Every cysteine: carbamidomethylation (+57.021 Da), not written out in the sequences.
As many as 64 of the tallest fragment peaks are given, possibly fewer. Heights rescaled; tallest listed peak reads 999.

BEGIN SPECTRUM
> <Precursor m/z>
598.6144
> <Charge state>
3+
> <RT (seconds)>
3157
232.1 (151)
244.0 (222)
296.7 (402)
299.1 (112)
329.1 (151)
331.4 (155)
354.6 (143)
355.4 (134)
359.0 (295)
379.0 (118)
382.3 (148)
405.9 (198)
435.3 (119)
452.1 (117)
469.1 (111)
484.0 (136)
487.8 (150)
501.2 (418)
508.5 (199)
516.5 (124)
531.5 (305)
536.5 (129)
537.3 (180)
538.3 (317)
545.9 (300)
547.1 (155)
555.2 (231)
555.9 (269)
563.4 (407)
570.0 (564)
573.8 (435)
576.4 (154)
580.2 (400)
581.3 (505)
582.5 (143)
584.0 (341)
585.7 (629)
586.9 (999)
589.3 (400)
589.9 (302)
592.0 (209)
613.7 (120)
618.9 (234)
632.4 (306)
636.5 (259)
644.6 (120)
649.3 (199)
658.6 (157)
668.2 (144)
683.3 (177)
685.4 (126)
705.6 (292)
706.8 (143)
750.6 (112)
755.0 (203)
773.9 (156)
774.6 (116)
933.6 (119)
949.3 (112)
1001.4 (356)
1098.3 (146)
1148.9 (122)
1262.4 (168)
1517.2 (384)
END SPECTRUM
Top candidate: LNGN(-17.03)DWCGTYVATIAR (20%); or LN(-17.03)GNDWCGTYVATIAR (15%)
Peak labels (top candidate): 359.0 -> y3, 382.3 -> b4, 501.2 -> b9++, 531.5 -> y5, 573.8 -> b10-H2O++, 632.4 -> b11++, 649.3 -> y11++, 668.2 -> b12++, 683.3 -> b6, 1001.4 -> b9

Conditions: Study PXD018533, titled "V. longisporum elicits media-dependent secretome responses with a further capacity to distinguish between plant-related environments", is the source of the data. Origin (species): Verticillium longisporum. Sample details: strain: Vl43; material: culture supernatant (exoproteome); medium: simulated xylem medium; time: 4 days in test medium after 4 days pre-culture. Proteins were digested with trypsin. Measured on LTQ Orbitrap Velos (CID). Expect fragment mass errors of up to 0.5 m/z.